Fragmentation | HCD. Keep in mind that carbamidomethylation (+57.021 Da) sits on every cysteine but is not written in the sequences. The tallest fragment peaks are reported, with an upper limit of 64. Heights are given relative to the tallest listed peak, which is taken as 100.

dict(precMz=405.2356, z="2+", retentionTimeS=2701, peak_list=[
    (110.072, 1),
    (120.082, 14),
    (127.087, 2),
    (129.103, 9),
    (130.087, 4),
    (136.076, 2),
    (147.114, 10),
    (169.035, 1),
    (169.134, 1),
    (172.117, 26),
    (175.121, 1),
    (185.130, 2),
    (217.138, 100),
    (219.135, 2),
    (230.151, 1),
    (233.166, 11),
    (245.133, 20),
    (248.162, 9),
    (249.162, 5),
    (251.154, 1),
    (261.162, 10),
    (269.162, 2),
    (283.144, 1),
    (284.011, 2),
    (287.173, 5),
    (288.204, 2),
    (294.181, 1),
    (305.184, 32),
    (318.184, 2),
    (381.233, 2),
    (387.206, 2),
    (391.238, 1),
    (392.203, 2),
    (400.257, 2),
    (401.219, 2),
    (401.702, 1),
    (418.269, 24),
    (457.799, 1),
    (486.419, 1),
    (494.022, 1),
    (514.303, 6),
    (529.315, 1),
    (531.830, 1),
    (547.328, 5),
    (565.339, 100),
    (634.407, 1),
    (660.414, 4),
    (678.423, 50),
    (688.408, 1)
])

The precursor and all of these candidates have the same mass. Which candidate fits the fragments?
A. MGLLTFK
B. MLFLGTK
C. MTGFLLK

Option B, MLFLGTK. How many b and y ions match? 3 for A, 8 for B and 2 for C.

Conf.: almost certain
Annotated peaks: 217.138 a2, 565.339 y5, 678.423 y6, 305.184 y3, 418.269 y4, 245.133 b2, 120.082 F immonium, 233.166 internal LF-CO, 147.114 y1, 261.162 internal LF, 129.103 y1-H2O, 248.162 y2, 547.328 y5-H2O, 287.173 y3-H2O, 130.087 y1-NH3, 660.414 y6-H2O, 392.203 b3, 400.257 y4-H2O, 318.184 internal FLG, 230.151 y2-H2O